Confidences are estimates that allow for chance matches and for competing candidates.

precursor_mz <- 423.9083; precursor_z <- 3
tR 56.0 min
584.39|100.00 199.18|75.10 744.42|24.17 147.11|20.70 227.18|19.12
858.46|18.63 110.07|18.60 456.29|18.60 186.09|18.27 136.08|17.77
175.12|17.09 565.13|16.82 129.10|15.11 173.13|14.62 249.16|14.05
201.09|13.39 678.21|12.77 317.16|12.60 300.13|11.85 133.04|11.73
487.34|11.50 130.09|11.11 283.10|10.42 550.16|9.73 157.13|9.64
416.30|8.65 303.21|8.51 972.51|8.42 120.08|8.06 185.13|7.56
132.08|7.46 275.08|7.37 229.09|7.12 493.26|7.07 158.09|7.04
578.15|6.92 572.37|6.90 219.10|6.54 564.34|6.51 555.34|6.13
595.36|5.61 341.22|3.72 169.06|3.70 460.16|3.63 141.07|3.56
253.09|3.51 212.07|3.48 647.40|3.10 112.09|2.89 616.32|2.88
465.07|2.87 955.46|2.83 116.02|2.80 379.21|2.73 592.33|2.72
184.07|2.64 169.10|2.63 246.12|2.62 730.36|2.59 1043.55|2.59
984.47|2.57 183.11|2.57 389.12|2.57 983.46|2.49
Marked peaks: {"112.09": "immonium R-17", "129.10": "y1-18", "130.09": "y1-17", "133.04": "immonium C(cam)", "147.11": "y1", "157.13": "internal LA-28", "158.09": "internal AN-28", "169.10": "internal PA", "185.13": "internal LA", "186.09": "internal AN", "199.18": "a2", "227.18": "b2", "229.09": "internal NN", "275.08": "internal NC(cam)", "300.13": "internal ANN", "303.21": "y2", "389.12": "internal NNC(cam)", "416.30": "y3", "460.16": "internal ANNC(cam)", "487.34": "y4", "584.39": "y5", "744.42": "y6", "858.46": "y7", "955.46": "y8-17", "972.51": "y8", "1043.55": "y9"}
Matches:
1. ILANNC(cam)PALRK (99%)
Mods: carbamidomethylation on C6; Formula: C54H96N18O15S; Theoretical neutral mass: 1268.7023 Da; Precursor mass error: +0.6 ppm; Share of listed intensity explained: 59%; Bond coverage: 9 of 10; Protein: Large ribosomal subunit protein eL30 (RPL30, P62888)

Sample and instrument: The sample comes from Homo sapiens. The fragmentation method was HCD.